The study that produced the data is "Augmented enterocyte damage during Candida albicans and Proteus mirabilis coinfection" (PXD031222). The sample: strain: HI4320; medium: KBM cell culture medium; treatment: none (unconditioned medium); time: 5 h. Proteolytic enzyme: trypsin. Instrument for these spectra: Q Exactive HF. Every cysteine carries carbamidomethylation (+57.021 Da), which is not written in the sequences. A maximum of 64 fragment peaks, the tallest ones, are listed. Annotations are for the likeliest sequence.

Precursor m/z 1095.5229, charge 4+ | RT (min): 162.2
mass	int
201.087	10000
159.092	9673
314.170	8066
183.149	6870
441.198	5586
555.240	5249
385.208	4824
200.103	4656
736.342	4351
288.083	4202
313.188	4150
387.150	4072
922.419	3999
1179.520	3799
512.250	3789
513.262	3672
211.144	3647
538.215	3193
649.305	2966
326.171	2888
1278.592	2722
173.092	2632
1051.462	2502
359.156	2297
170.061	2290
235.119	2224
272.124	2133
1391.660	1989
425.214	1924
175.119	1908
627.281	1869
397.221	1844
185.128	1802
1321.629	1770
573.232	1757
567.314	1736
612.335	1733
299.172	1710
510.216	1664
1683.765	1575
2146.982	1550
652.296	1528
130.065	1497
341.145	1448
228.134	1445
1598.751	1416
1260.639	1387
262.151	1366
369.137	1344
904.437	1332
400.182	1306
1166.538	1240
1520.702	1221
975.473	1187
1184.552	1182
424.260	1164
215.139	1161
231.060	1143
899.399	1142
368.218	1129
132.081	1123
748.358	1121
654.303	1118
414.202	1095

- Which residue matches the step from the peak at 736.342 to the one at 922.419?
  The separation is 186.077, consistent with tryptophan (W) at residue mass 186.079.

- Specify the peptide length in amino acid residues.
  Residues: 38.

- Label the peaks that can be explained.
  175.119: y1+ +R, 262.151: y2+ +S, 425.214: y3+ +Y, 512.250: y4+ +S, 649.305: y5+ +H, 736.342: y6+ +S, 922.419: y7+ +W, 1051.462: y8+ +E, 1179.520: y9+ +Q, 1278.592: y10+ +V, 1391.660: y11+ +L, 1520.702: y12+ +E, 1683.765: y13+ +Y, 2146.982: y17+, 1166.538: y19++ +NA, 201.087: b2+ +AE, 314.170: b3+ +I, 385.208: b4+ +A, 513.262: b5+ +Q, 612.335: b6+ +V, 899.399: b9+ +DDG, 1184.552: b11+ +VW, 173.092: a2+, 183.149: internal PI-CO, 185.128: internal IA, 200.103: internal AQ, 211.144: internal PI, 228.134: internal QV, 231.060: internal DD, 235.119: internal PH, 272.124: internal DGV, 288.083: internal DDG, 299.172: internal AQV, 313.188: internal IAQ, 326.171: internal PID, 387.150: internal VDDG, 397.221: internal WPI, 441.198: internal PIDD, 555.240: internal PIDDN, 652.296: internal PIDDNP, 159.092: Imm-W

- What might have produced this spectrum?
  AEIAQVDDGVWPIDDNPLVNAPHTQYELVQEWSHSYSR, 99%

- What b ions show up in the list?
  b2, b3, b4, b5, b6, b9 and b11.